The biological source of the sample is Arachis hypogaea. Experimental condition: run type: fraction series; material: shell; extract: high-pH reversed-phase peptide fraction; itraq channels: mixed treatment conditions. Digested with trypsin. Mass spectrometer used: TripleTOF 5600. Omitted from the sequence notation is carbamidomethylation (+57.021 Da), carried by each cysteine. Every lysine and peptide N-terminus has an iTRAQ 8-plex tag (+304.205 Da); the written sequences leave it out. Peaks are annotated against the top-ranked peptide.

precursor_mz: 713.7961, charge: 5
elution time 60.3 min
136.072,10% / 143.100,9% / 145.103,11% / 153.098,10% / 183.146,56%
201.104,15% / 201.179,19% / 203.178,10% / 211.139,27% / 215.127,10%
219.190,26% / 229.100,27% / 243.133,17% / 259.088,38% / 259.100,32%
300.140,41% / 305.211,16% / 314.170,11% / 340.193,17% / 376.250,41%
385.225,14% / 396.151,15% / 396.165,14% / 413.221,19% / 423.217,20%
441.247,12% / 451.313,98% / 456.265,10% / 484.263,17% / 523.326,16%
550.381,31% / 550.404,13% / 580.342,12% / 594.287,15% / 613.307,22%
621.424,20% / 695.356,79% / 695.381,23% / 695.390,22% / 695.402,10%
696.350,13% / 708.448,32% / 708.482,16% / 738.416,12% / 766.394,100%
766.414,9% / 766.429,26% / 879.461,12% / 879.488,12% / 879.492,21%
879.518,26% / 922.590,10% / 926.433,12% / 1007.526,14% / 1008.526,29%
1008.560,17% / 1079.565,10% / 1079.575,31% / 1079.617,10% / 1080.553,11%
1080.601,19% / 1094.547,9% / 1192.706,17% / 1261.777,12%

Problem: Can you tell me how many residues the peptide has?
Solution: 29 amino acid residues.

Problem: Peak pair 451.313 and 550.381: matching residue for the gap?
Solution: The residue matching the gap of 99.068 is valine (V), residue mass 99.068.

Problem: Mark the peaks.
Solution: y1 at 451.313; y2 at 550.381; y3 at 621.424; y4 at 708.448; y6 at 922.590; y9 at 1261.777; b1 at 376.250; b2 at 523.326; b3 at 580.342; b4 at 695.356; b5 at 766.394; b6 at 879.488; b7 at 1008.526; b8 at 1079.565; internal PMA at 300.140; internal ALE at 314.170; internal AIPM at 413.221; intact tag at 305.211

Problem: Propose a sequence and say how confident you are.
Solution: AFGDALEAIPMALAENSGLQPIETLSAVK, probability 99%

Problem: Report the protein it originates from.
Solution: T-complex protein 1 subunit epsilon (Ahy_B10g101769, A0A444X0C6), residues 502 to 530; the same sequence is also encoded elsewhere (other genes: 1).

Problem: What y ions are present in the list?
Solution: y1, y2, y3, y4, y6 and y9.